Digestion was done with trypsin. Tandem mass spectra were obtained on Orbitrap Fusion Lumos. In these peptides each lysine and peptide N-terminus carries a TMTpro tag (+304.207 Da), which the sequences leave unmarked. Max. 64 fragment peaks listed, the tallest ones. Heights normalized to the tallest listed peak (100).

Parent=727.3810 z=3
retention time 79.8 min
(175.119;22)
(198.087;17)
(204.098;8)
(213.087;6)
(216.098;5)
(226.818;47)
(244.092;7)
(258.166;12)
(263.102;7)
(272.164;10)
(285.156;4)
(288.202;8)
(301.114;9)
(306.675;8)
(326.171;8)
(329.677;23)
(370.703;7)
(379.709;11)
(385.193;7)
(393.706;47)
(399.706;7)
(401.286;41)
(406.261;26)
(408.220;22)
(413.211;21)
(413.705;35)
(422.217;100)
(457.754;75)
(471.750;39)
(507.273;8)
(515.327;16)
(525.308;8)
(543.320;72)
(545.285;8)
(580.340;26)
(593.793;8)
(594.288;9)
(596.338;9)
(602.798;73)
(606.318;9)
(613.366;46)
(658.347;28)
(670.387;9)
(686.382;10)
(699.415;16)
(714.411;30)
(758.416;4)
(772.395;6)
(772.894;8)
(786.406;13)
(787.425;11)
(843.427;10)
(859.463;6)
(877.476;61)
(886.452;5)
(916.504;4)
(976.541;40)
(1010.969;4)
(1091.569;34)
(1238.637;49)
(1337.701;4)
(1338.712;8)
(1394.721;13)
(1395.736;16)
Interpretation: THN(+0.98)QGVFDVYTPDILR
Conf.: 99%
PTMs: deamidation on N3
Theoretical neutral mass: 2179.1234 Da
Precursor mass error: -1.0 ppm
Observed mass: 2179.121 Da
Residues the ladder does not order: P12-D13
Explained peaks:
175.119: y1
288.202: y2
401.286: y3
613.366: y5
714.411: y6
877.476: y7
976.541: y8
1091.569: y9
1238.637: y10
1337.701: y11
1394.721: y12
406.261: b1
543.320: b2
272.164: b2²⁺
658.347: b3
329.677: b3²⁺
786.406: b4
393.706: b4²⁺
843.427: b5
422.217: b5²⁺
471.750: b6²⁺
545.285: b7²⁺
602.798: b8²⁺
596.338: y5-NH3
859.463: y7-H2O
525.308: b2-H2O
385.193: b4-NH3²⁺
413.211: b5-H2O²⁺
413.705: b5-NH3²⁺
593.793: b8-H2O²⁺
594.288: b8-NH3²⁺
515.327: a2
213.087: PD internal
216.098: N(+0.98)Q-CO internal
244.092: N(+0.98)Q internal
263.102: FD internal
285.156: QGV internal
301.114: N(+0.98)QG internal
326.171: PDI internal
1395.736: y12 M+1